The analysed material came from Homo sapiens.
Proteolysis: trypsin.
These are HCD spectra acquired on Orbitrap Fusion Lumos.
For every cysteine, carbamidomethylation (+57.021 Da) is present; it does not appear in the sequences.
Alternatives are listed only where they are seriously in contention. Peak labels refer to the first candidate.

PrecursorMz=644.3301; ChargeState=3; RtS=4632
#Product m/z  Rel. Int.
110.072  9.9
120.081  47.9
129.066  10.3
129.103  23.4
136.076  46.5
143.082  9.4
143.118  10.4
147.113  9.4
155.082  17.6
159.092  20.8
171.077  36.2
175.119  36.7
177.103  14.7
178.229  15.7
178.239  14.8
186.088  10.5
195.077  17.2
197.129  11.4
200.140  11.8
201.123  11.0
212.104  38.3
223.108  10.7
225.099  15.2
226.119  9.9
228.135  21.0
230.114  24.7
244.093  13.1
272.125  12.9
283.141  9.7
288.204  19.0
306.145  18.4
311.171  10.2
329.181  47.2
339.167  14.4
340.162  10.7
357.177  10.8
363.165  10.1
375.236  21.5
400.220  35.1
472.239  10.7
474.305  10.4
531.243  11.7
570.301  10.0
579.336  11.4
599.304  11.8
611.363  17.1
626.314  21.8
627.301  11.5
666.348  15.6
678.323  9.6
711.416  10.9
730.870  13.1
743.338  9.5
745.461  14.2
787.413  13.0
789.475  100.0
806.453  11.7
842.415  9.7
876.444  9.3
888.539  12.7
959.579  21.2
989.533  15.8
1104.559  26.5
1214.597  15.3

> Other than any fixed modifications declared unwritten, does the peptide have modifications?
Yes. To be listed: a heavy SILAC label on R13 and a SILAC label on K17.

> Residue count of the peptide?
Residues: 17.

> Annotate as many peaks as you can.
745.461 is y6+, 989.533 is y8+, 1104.559 is y9+, 666.348 is y11++, 730.870 is y12++, 787.413 is y13++, 129.066 is b2+, 230.114 is b3+, 212.104 is b3-H2O+, 340.162 is b4-H2O+, 120.081 is imm F

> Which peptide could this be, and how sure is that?
AGTQIENIDEDFR(+6)DGLK(+4), very strong, 99%

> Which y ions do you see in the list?
y6, y8, y9, y11, y12 and y13.